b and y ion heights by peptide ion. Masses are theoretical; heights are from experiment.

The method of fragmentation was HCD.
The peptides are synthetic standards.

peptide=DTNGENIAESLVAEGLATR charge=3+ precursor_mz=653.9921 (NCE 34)
<pre>
175.119[37] [y1]
217.082[20] [b2]
276.167[13] [y2]
347.204[17] [y3]
460.288[11] [y4]
517.309[71] [y5]
646.352[51] [y6]
717.389[100] [y7]
816.457[63] [y8]
1016.573[6] [y10]
1216.653[6] [y12]
</pre>

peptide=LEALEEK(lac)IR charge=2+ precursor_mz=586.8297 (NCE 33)
<pre>
175.119[18] [y1]
243.134[52] [b2]
288.203[5] [y2]
314.171[26] [b3]
373.706[1] [y5++]
430.248[1] [y6++]
488.319[10] [y3]
617.362[26] [y4]
746.404[56] [y5]
859.488[39] [y6]
930.525[100] [y7]
1059.568[19] [y8]
</pre>

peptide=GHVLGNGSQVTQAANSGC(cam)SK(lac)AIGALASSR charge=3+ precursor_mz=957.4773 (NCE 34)
<pre>
175.119[95] [y1]
195.088[24] [b2]
294.156[28] [b3]
349.183[13] [y3]
420.220[31] [y4]
533.304[20] [y5]
604.341[11] [y6]
661.363[100] [y7]
774.447[49] [y8]
845.484[49] [y9]
850.417[19] [b9]
949.485[13] [b10]
1045.600[16] [y10]
1132.632[21] [y11]
1204.085[12] [y24++]
1249.628[9] [b13]
1320.666[11] [b14]
1349.684[17] [y13]
</pre>

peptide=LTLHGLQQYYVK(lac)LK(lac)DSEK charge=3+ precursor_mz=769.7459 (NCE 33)
<pre>
147.113[17] [y1]
215.139[6] [b2]
276.155[4] [y2]
363.187[25] [y3]
382.227[7] [b7++]
396.211[6] [y6++]
446.256[17] [b8++]
465.282[11] [b4]
478.214[40] [y4]
496.269[15] [y7++]
522.303[8] [b5]
527.788[14] [b9++]
545.803[8] [y8++]
609.319[4] [b10++]
635.388[17] [b6]
678.330[70] [y5]
763.446[32] [b7]
791.415[85] [y6]
891.505[66] [b8]
991.531[100] [y7]
1054.568[57] [b9]
1090.599[73] [y8]
1217.631[30] [b10]
1253.662[40] [y9]
1316.700[26] [b11]
1416.726[6] [y10]
1516.816[4] [b12]
</pre>

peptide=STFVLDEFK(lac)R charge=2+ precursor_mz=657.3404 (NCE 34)
<pre>
175.119[26] [y1]
189.087[11] [b2]
336.155[22] [b3]
375.235[3] [y2]
435.224[7] [b4]
522.303[17] [y3]
651.346[34] [y4]
766.373[65] [y5]
879.457[100] [y6]
978.525[43] [y7]
1125.594[17] [y8]
</pre>

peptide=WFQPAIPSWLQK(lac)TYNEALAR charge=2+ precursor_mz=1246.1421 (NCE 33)
<pre>
175.119[12] [y1]
246.156[3] [y2]
334.155[27] [b2]
430.277[15] [y4]
462.214[20] [b3]
559.320[4] [y5]
630.303[6] [b5]
673.363[3] [y6]
743.388[7] [b6]
836.426[8] [y7]
937.474[14] [y8]
1137.590[14] [y9]
1265.648[15] [y10]
1378.733[16] [y11]
1564.812[8] [y12]
1651.844[6] [y13]
1748.897[100] [y14]
1861.981[3] [y15]
1933.018[3] [y16]
</pre>

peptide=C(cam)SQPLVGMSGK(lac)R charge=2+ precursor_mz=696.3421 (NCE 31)
<pre>
175.119[30] [y1]
354.179[1] [y6++]
375.235[3] [y2]
376.129[1] [b3]
432.257[5] [y3]
508.781[8] [y9++]
519.289[13] [y4]
650.329[8] [y5]
707.350[55] [y6]
742.355[3] [b7]
806.419[22] [y7]
873.396[1] [b8]
919.503[7] [y8]
1016.556[100] [y9]
1017.449[1] [b10]
1144.614[4] [y10]
1231.646[2] [y11]
</pre>